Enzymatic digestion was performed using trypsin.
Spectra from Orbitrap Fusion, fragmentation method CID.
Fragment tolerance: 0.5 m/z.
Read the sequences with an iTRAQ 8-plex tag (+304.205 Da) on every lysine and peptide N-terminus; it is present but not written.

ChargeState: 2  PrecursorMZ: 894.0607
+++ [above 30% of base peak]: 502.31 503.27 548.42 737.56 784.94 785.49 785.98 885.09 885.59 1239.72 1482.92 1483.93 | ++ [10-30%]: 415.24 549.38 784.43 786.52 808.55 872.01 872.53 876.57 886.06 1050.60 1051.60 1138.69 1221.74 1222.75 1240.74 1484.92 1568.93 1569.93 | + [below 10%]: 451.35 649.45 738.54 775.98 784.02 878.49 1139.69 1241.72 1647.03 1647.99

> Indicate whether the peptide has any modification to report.
No, nothing to report.

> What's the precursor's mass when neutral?
In daltons, 1786.107, from (m/z − 1.00728) × 2.

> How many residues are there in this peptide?
Residues: 9.

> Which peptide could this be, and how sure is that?
* KATGTATPK [0.99]

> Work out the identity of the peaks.
- y1, 451.35
- y2, 548.42
- y2 iso1, 549.38
- y3, 649.45
- b1, 737.56
- b1 iso1, 738.54
- b2, 808.55
- y6, 878.49
- precursor-H2O 2+, 885.09
- y8, 1050.60
- y8 iso1, 1051.60
- b6, 1138.69
- b6 iso1, 1139.69
- b7-H2O, 1221.74
- b7, 1239.72
- b7 iso1, 1240.74

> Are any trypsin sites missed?
1 skipped, after K1.

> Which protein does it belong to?
Histone H1.4 (H1-4, P15865), residues 140 to 148.